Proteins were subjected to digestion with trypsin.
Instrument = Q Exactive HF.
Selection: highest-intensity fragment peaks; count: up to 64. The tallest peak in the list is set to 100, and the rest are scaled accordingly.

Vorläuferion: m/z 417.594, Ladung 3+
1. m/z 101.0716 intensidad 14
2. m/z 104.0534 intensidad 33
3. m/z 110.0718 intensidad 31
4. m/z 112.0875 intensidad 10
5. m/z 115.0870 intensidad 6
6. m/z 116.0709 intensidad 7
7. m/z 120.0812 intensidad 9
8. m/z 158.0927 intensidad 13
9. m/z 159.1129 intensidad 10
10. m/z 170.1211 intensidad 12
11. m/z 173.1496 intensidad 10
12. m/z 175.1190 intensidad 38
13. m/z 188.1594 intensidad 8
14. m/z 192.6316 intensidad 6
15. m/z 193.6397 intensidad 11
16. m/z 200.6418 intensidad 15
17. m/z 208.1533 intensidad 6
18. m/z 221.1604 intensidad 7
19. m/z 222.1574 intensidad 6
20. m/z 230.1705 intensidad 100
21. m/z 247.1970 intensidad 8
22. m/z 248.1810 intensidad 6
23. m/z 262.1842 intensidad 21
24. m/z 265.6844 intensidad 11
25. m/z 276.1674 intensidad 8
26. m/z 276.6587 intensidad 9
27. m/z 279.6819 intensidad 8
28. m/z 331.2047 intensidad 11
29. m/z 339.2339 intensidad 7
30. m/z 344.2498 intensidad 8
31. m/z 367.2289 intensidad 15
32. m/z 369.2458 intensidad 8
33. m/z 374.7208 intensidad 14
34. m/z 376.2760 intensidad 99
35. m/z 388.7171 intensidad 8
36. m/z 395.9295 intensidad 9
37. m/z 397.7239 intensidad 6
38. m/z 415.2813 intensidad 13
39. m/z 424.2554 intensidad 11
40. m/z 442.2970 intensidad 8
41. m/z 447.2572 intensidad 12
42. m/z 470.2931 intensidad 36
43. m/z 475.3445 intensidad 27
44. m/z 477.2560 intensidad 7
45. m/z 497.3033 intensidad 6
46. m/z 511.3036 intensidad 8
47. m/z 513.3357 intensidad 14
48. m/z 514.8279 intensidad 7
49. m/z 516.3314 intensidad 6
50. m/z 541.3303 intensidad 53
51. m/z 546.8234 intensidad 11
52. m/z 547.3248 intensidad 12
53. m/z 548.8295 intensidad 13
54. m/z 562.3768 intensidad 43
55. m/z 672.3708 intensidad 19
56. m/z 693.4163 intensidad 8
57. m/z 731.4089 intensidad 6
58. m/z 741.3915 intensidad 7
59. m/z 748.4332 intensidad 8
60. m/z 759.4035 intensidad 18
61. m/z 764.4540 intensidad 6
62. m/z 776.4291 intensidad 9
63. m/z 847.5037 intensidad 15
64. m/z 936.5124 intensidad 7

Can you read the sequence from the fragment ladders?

Precursor m/z 417.594, charge 3+, neutral mass 1249.760 Da.

y-ion ladder, read starting at the C-terminus, from H2O plus a proton (19.018):
y1 376.2760: +357.2582 = K(+229.16)
y2 475.3445: +99.0685 = V
y3 562.3768: +87.0323 = S
y4 693.4163: +131.0395 = M
y5 764.4540: +71.0377 = A
Spacing between the final y ion and MH+: 486.31 = a gap that could be R + T, after taking off the terminal +229.16

Together the steps give <gap 486.31>AMSVK(+229.16), with each open stretch written as its mass.

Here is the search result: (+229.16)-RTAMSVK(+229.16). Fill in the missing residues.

486.31: (+229.16)-RT, 486.312 by calculation
Whole peptide: calculated 1249.758 Da, measured 1249.760.

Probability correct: 0.99
Identified fragments:
230.1705 tag ion
376.2760 y1
541.3303 b3-NH3
562.3768 y3
470.2931 b2-NH3
104.0534 Imm-M
475.3445 y2
672.3708 b4-NH3
759.4035 b5-NH3
193.6397 b1++
112.0875 Imm-R-NH3
776.4291 b5
279.6819 b3++
748.4332 a5
388.7171 b5++
693.4163 y4
764.4540 y5